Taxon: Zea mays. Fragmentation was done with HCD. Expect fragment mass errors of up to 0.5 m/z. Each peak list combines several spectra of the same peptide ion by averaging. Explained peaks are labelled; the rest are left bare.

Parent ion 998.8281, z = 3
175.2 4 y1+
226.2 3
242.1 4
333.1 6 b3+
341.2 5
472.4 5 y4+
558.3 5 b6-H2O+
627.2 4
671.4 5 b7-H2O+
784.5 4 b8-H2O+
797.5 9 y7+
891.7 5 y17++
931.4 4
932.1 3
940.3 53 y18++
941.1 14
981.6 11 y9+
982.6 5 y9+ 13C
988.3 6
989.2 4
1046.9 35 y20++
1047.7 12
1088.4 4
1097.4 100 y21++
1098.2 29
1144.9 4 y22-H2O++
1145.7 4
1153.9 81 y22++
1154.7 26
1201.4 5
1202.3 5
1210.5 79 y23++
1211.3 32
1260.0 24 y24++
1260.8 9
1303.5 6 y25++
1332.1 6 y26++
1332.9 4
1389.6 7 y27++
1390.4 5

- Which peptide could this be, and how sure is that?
    GC[Carbamidomethyl]DGSVLLTVNPGGGQTERDALPNNPSLR: 0.99

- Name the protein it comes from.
  Peroxidase 1 (PER1, A5H8G4), residues 81 to 109.